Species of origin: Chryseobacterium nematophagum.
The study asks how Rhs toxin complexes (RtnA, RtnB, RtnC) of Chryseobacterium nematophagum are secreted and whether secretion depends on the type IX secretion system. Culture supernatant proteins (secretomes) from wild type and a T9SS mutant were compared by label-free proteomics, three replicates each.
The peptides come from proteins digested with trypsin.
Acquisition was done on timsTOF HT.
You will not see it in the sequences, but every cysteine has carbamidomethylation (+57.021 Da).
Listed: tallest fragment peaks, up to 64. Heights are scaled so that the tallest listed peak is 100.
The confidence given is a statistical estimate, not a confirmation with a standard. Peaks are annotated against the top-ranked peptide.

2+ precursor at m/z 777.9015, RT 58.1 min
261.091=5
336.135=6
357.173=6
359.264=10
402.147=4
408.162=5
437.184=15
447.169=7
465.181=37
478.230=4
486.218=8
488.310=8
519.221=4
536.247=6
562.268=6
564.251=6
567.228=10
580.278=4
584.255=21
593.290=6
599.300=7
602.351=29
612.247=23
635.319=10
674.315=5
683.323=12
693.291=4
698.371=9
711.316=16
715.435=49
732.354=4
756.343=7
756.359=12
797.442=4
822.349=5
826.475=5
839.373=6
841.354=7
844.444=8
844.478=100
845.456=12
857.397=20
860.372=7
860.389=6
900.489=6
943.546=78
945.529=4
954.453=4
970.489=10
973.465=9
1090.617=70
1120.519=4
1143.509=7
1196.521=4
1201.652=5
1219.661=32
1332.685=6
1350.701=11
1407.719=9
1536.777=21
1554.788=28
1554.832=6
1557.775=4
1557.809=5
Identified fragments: 359.264 y(3) +LVK, 488.310 y(4) +E, 602.351 y(5) +N, 715.435 y(6) +L, 844.478 y(7) +E, 943.546 y(8) +V, 1090.617 y(9) +F, 1219.661 y(10) +E, 1350.701 y(11) +M, 1407.719 y(12) +G, 336.135 b(3) +FGM, 465.181 b(4) +E, 612.247 b(5) +F, 711.316 b(6) +V, 1196.521 b(10), 826.475 y(7)-18, 1201.652 y(10)-18, 1332.685 y(11)-18, 447.169 b(4)-18, 822.349 b(7)-18, 437.184 a(4), 584.255 a(5), 683.323 a(6), 1554.788 prec, 261.091 int(ME), 408.162 int(MEF), 486.218 int(ELNE)
First choice: FGMEFVELNELVK
Estimated confidence: 0.99
Runners-up: none
Modifications: none
Intensity explained: 69%
Bonds covered: 10 of 12
Neutral mass: 1553.788 Da
Residues the ladder does not order: L11-K13